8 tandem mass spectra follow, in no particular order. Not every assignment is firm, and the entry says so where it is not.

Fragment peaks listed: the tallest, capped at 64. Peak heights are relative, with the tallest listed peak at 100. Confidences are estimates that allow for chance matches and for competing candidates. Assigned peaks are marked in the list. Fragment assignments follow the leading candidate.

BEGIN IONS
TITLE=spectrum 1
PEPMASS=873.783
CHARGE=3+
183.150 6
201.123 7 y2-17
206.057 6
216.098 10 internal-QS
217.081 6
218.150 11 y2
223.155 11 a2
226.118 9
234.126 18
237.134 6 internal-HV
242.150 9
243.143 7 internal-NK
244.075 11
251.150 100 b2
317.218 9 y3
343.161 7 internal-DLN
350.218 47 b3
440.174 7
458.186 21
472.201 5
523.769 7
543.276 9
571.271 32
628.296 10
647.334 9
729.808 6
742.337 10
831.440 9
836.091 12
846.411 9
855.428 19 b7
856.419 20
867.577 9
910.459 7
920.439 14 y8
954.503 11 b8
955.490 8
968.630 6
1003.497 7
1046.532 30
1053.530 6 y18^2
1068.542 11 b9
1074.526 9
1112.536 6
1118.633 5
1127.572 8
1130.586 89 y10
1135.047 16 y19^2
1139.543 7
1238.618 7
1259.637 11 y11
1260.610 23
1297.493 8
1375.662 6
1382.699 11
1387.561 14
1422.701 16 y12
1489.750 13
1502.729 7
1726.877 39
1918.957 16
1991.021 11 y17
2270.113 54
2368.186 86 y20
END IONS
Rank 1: IHVYDLNVNKYEPLC[Carbamidomethyl]EQSVVAK with an M+1 precursor
Estimated confidence: 0.99
PTMs: carbamidomethylation on C15; Elemental formula: C117H184N30O36S; Intensity explained: 49%

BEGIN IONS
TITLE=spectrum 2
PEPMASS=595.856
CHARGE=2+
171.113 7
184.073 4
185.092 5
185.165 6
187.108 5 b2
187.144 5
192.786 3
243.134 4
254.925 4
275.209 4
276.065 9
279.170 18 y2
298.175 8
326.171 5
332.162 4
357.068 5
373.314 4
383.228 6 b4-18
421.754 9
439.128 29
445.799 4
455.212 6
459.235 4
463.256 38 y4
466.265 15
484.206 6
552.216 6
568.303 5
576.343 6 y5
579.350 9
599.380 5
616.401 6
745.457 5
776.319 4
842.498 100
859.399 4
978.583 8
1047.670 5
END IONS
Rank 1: SVTLTIIPSFI
Estimated confidence: 0.80

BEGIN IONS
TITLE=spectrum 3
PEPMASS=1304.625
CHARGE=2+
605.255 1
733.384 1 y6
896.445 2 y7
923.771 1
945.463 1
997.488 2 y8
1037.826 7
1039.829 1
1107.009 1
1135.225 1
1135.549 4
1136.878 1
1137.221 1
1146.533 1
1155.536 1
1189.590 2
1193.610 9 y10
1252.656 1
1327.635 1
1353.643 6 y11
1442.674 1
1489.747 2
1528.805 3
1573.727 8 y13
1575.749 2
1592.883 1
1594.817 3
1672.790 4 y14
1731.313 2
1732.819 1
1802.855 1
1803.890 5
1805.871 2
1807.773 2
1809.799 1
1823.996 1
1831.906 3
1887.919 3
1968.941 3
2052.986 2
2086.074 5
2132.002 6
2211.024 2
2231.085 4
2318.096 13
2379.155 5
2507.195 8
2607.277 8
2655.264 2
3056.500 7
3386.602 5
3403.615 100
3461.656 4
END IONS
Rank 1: FTVMENTLVGYC[Carbamidomethyl]PVTYTTLNER
Estimated confidence: 0.90
PTMs: carbamidomethylation on C12; Elemental formula: C115H178N28O37S2; Intensity explained: 12%; Termini: one end was not made by the enzyme

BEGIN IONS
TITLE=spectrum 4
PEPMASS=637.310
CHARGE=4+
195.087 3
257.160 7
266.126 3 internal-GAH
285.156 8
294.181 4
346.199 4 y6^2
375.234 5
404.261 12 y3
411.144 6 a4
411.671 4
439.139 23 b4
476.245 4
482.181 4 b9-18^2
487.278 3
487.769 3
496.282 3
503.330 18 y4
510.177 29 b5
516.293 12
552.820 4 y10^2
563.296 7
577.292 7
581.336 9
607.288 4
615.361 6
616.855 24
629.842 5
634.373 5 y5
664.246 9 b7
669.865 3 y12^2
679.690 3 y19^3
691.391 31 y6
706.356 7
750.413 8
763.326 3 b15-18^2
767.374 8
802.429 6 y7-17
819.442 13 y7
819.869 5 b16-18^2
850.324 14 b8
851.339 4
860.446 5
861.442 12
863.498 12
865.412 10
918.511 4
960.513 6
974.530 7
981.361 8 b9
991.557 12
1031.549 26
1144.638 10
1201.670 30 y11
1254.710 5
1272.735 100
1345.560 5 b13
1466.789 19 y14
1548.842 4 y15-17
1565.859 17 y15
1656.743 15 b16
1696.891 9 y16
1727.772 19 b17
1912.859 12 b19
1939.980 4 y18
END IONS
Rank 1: C[Pyro-carbamidomethyl]GTHAPGWMVGAHPTLAQGMVTRK
Estimated confidence: 0.70

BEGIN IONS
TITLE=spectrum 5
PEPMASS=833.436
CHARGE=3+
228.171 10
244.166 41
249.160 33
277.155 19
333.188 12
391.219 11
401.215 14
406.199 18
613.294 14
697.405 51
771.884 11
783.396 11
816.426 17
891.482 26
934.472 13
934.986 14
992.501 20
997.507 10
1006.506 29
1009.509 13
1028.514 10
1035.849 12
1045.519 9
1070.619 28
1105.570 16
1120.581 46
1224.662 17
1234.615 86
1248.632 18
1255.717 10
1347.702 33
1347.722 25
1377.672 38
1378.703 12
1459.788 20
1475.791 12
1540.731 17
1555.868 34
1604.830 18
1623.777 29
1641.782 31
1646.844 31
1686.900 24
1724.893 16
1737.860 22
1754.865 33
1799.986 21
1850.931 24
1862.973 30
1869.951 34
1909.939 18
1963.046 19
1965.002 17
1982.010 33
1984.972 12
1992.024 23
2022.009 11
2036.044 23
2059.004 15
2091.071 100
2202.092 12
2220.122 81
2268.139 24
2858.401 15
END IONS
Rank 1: not identified

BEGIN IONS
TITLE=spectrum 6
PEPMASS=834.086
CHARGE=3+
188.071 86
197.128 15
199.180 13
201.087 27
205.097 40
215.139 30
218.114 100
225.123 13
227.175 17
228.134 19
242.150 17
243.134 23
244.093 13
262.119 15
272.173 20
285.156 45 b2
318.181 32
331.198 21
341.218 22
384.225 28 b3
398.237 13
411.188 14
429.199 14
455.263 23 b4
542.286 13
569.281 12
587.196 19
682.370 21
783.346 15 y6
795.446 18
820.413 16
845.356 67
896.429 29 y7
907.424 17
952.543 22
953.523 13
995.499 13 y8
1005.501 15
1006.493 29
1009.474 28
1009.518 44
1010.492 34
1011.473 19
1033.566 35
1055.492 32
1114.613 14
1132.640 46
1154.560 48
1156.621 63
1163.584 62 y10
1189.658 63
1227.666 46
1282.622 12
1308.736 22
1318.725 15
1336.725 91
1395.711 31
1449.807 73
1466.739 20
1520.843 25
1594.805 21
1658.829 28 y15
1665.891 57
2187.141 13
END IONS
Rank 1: [Carbamyl]-LQVALNC[Carbamidomethyl]PGINNPAVIC[Carbamidomethyl]NTNFK
Estimated confidence: 0.35

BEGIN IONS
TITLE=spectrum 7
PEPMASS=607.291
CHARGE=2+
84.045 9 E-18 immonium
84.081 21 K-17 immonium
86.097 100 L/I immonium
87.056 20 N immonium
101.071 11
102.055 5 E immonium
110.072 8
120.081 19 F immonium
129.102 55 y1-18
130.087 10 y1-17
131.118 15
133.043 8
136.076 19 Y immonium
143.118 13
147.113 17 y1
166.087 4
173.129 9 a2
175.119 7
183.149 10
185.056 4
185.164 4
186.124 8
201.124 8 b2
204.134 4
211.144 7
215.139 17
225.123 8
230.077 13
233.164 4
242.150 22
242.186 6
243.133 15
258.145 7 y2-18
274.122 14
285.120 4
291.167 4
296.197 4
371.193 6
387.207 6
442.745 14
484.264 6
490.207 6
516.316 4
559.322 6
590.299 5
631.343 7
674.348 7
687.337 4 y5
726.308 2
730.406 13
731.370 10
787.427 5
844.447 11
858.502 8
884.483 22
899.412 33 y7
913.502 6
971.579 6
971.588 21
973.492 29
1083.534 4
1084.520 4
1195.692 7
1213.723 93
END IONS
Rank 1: LSNPDYTFEK
Estimated confidence: 0.70

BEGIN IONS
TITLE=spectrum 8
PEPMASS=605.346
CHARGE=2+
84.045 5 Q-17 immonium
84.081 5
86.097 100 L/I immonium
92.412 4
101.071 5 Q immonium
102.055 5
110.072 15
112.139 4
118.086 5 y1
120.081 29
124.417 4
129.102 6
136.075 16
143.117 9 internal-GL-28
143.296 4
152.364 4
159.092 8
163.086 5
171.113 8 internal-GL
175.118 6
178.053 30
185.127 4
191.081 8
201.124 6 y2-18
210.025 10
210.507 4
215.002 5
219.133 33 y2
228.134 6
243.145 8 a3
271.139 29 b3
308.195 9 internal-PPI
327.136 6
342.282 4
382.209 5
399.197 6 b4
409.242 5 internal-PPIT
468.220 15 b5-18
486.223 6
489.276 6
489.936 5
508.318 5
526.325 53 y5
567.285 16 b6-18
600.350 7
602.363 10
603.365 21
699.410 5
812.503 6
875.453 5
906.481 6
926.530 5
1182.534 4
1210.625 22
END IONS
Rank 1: [Carbamyl]-GGLQSVVPPITV
Estimated confidence: 0.90
PTMs: carbamylation on the N-terminus; Elemental formula: C54H92N14O17; Intensity explained: 50%

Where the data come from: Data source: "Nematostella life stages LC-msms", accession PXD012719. Source organism: Nematostella vectensis. The peptides come from proteins digested with trypsin. Spectra from Q Exactive. These are deconvoluted peaks, so an ion of higher charge, the precursor included, can appear at its 1+ m/z.